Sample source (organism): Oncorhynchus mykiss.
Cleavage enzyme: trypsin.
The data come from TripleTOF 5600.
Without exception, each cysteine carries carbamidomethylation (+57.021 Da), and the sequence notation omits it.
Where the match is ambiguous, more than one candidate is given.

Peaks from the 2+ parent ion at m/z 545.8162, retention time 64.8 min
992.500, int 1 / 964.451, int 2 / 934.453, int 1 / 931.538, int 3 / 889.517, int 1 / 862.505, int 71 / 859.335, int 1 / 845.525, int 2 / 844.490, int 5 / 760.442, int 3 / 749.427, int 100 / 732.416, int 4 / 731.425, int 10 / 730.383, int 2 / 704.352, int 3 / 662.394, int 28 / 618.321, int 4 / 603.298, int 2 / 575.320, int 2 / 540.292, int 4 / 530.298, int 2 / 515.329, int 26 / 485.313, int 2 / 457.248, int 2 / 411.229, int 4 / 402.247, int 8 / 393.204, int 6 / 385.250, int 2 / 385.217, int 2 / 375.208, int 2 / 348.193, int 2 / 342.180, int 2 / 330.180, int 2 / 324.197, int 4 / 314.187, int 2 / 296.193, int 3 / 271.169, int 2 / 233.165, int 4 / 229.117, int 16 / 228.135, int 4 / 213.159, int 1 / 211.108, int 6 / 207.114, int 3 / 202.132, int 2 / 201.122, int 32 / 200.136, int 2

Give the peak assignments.
IN-CO internal: 200.14
a2: 201.12
b2-H2O: 211.11
VI internal: 213.16
IN internal: 228.14
b2: 229.12
y3-NH3: 385.22
y3: 402.25
b4-H2O: 411.23
y4: 515.33
y5: 662.39
y6-H2O: 731.43
y6: 749.43
y7-H2O: 844.49
y7: 862.51

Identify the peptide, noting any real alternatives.
EVISFINIR
Conf.: near certain, 99%

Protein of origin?
Uncharacterized protein (LOC110521776, A0A8C7SW92), residues 260 to 268 (not unique: other genes encoding it, 1).